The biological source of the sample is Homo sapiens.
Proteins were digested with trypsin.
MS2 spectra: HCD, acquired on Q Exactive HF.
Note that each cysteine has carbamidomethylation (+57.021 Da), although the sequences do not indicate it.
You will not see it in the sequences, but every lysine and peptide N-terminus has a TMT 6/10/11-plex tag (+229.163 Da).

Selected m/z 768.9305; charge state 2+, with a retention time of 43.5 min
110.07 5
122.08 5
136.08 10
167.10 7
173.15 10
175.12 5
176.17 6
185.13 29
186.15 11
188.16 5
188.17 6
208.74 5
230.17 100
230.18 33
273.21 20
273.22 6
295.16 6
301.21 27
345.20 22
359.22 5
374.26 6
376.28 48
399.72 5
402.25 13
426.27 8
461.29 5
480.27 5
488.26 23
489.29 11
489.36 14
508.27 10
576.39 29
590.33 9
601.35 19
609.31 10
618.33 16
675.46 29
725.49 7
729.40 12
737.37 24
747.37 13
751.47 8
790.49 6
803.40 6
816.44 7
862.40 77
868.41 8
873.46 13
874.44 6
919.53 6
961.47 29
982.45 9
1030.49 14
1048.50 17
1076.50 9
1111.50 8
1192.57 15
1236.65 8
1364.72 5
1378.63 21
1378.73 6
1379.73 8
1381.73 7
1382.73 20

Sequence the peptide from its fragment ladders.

The precursor ion (m/z 768.9305, charge 2+) has a neutral mass of 1535.846 Da.

y series | from C-terminus | start H2O + H+ (19.018):
y1 376.28: +357.26 = K(+229.16)
y2 489.36: +113.08 = L/I
y3 576.39: +87.03 = S
y4 675.46: +99.07 = V
y5 790.49: +115.03 = D
y6 919.53: +129.04 = E
y? 1236.65: +317.12 = maybe M + W; order not shown
Step from the last y ion to MH+: 300.20 = A with the terminal +229.16

b ladder, starting at 1.007 for a proton, read from the N-terminus:
b1 301.21: +300.20 = A with the terminal +229.16
b2 402.25: +101.04 = T
b3 489.29: +87.04 = S
b4 618.33: +129.04 = E
b5 747.37: +129.04 = E
b6 862.40: +115.03 = D
b7 961.47: +99.07 = V
b8 1048.50: +87.03 = S
Last b -> MH+ - H2O (whole peptide): 470.34 = maybe K(+229.16) + L/I; order not shown

The matched sequence, ATSEEDVSIK, has a theoretical mass of 1535.845 Da. These steps cannot tell L from I.

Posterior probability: 99%
Interpreted peaks: intact tag = 230.17 | a1 = 273.21 | b1 = 301.21 | a2 = 374.26 | y1 = 376.28 | b2 = 402.25 | a3 = 461.29 | b3 = 489.29 | y2 = 489.36 | y3 = 576.39 | a4 = 590.33 | b4 = 618.33 | y4 = 675.46 | b5 = 747.37 | y5 = 790.49 | b6 = 862.40 | y6 = 919.53 | b7 = 961.47 | b8-H2O = 1030.49 | b8 = 1048.50 | y9 = 1236.65